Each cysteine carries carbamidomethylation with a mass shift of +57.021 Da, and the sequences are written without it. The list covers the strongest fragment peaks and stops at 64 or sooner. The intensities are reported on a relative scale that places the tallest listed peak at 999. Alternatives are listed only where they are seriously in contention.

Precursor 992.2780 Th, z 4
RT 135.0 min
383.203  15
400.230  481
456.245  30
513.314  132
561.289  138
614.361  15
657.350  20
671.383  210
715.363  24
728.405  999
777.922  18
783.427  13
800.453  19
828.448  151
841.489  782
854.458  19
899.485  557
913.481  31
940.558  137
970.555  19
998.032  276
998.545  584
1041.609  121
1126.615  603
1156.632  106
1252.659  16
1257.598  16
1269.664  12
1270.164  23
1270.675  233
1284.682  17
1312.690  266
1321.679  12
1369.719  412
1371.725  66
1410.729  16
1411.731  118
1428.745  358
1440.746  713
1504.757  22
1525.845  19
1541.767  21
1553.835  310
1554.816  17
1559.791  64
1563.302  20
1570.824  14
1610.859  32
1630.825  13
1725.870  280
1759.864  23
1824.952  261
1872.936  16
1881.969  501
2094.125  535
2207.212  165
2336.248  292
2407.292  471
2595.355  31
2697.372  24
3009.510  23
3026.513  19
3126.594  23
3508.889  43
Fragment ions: 383.203 [y3-NH3], 400.230 [y3], 513.314 [y4], 561.289 [b5], 614.361 [y5], 671.383 [y6], 715.363 [b7], 728.405 [y7], 800.453 [a8], 828.448 [b8], 841.489 [y8], 899.485 [b9], 940.558 [y9], 970.555 [a10], 998.032 [b20++], 998.545 [b10], 1041.609 [y10], 1126.615 [b11], 1156.632 [y11], 1252.659 [y12-H2O], 1269.664 [b25++], 1270.164 [b25++ isotope], 1270.675 [y12], 1312.690 [b12], 1369.719 [b13], 1371.725 [y13], 1410.729 [y14-H2O], 1428.745 [y14], 1440.746 [b14], 1504.757 [b30-H2O++], 1525.845 [a15], 1541.767 [y15-H2O], 1553.835 [b15], 1559.791 [y15], 1563.302 [b31++], 1610.859 [b16], 1630.825 [y16], 1725.870 [b17], 1759.864 [y17], 1824.952 [b18], 1872.936 [y18], 1881.969 [b19], 2094.125 [b21], 2207.212 [b22], 2336.248 [b23], 2407.292 [b24], 2595.355 [b26], 3009.510 [b30-NH3], 3026.513 [b30]
Best candidate: RHD(-18.01)GLPGLAVQWGAIGDVGIVLEAMGTNDTVIGGTLPQR (85%)
Modifications: dehydration on D3
Elemental formula: C174H281N51O53S
Theoretical neutral mass: 3965.0582 Da
Precursor error: +6.2 ppm
Bond coverage: 31 of 38
Precursor neutral mass: 3965.083 Da

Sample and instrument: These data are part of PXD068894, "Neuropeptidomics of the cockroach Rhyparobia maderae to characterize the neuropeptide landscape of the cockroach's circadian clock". Neuropeptidomics of the Madeira cockroach nervous system to catalogue neuropeptides present in the circadian clock (accessory medulla). Pooled extracts of brain/retrocerebral complex and accessory medulla tissue were analysed by nanoLC-Orbitrap MS and matched against transcriptome-predicted precursors. The sample: organism: Rhyparobia maderae; material: brain and retrocerebral complex; health: healthy adult male; extract: 50% methanol, 1% formic acid. The protease here was trypsin. Instrument for these spectra: Q Exactive Plus.